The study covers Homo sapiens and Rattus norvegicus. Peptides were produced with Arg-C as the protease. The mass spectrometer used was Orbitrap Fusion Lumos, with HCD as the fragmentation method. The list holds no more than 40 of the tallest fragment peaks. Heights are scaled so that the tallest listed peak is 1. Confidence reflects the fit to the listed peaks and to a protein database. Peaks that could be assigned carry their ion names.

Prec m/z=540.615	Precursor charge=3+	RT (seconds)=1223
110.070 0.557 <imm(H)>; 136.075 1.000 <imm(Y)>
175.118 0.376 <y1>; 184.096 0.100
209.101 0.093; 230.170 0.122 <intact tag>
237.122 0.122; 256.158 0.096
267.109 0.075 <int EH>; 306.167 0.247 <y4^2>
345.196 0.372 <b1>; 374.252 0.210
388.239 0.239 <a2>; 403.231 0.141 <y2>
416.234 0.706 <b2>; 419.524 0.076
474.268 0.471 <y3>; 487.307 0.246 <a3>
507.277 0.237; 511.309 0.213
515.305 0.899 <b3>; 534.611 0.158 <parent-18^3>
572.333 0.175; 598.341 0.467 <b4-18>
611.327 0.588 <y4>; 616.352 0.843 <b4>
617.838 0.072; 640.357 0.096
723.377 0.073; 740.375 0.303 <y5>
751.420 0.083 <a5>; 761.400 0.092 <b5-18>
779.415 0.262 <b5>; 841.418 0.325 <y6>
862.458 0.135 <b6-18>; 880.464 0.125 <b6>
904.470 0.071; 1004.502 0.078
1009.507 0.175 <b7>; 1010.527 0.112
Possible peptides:
1. (tmt)-DAVTYTEHAK(succ)R: 0.90
PTMs: a TMT 6/10/11-plex tag on the N-terminus and succinylation on K10
Chemical formula: C67[13C]4H111N18[15N]O24
Theoretical neutral mass: 1618.8154 Da
Backbone bonds with an ion: 10 of 10
Protein's organism: Homo sapiens
Observed mass: 1618.823 Da